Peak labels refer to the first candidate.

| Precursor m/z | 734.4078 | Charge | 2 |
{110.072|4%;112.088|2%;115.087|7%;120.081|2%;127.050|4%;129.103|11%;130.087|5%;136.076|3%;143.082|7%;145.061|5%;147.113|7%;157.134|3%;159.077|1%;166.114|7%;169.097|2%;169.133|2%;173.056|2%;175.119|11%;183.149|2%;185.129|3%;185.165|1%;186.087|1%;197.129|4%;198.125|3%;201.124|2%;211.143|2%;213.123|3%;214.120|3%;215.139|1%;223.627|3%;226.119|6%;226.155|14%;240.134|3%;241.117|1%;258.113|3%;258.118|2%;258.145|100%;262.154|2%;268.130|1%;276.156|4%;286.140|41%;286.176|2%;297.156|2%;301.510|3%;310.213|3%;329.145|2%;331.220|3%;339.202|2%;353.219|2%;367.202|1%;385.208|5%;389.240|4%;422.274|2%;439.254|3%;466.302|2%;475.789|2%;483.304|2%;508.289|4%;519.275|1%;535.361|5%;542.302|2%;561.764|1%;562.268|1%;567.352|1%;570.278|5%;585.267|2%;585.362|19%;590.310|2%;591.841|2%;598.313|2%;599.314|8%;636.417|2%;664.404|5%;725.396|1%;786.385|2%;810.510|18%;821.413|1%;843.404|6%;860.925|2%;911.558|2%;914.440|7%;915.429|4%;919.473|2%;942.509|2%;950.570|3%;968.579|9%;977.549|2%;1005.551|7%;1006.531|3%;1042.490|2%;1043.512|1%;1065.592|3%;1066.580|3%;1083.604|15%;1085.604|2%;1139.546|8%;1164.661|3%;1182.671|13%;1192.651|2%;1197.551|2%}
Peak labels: 147.113 (y1+); 276.156 (y2+); 389.240 (y3+); 585.362 (y5+); 810.510 (y7+); 911.558 (y8+); 968.579 (y9+); 1083.604 (y10+); 542.302 (y10++); 1182.671 (y11+); 591.841 (y11++); 173.056 (b1+); 286.140 (b2+); 385.208 (b3+); 1192.651 (b11+); 129.103 (y1-H2O+); 130.087 (y1-NH3+); 567.352 (y5-H2O+); 950.570 (y9-H2O+); 475.789 (y9-H2O++); 1065.592 (y10-H2O+); 1066.580 (y10-NH3+); 1164.661 (y11-H2O+); 268.130 (b2-H2O+); 367.202 (b3-H2O+); 145.061 (a1+); 258.145 (a2+); 725.396 (prec-H2O++); 159.077 (internal GT); 169.133 (internal PV-CO); 197.129 (internal PV); 226.155 (internal PK); 310.213 (internal PVL); 422.274 (internal PKPV); 439.254 (internal PVLE); 535.361 (internal PKPVL); 664.404 (internal PKPVLE)
Proposed sequence: (+57.02)-DLVDGTPKPVLEK, probability 0.70; else D(+57.02)LVDGTPKPVLEK, probability 0.15
Protein: Large ribosomal subunit protein bL12 (rplL, A0ABY6I9Y2)
Species: Streptomyces peucetius
Precursor neutral mass: 1466.801 Da

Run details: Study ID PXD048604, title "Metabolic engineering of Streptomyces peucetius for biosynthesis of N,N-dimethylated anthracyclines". The sample was sourced from Streptomyces peucetius subsp. caesius. The digestion used trypsin. Measured on Q Exactive HF (HCD).